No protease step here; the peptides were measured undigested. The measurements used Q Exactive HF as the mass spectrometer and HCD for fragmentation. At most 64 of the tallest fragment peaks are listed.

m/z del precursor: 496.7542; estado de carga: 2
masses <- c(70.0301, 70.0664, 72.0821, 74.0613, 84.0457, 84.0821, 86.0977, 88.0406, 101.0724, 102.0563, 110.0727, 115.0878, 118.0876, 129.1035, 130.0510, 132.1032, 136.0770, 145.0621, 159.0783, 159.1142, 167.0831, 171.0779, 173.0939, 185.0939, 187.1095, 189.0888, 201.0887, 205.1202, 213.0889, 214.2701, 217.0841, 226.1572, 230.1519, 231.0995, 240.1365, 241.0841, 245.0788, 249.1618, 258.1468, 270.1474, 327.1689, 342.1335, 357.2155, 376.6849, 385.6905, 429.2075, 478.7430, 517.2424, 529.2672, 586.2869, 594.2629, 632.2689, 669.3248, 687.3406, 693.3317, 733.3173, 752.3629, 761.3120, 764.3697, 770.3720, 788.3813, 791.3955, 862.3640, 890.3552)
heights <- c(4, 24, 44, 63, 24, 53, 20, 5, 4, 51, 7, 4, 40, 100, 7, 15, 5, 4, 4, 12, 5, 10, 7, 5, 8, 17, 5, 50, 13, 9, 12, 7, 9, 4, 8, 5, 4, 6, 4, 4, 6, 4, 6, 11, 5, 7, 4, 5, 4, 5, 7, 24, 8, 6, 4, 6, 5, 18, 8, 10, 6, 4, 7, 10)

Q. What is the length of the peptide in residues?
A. Number of residues: 10.

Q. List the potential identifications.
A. {"KEVGDGTTSV": 0.99}

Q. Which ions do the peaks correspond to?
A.
* 72.08 = V immonium
* 74.06 = T immonium
* 84.05 = E-H2O immonium
* 84.08 = K-NH3 immonium
* 88.04 = D immonium
* 102.06 = E immonium
* 118.09 = y1
* 187.11 = y2-H2O
* 205.12 = y2
* 230.15 = a2
* 240.14 = b2-H2O
* 258.15 = b2
* 357.22 = b3
* 385.69 = b8-H2O++
* 429.21 = b9-H2O++
* 529.27 = b5
* 586.29 = b6
* 669.32 = b7-H2O
* 687.34 = b7
* 770.37 = b8-H2O
* 788.38 = b8

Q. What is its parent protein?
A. T-complex protein 1 subunit alpha (TCP1, P17987), residues 84 to 93.

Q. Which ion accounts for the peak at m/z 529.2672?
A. Assignment for m/z 529.2672: b5, i.e. the first 5 residues (KEVGD), charge 1+.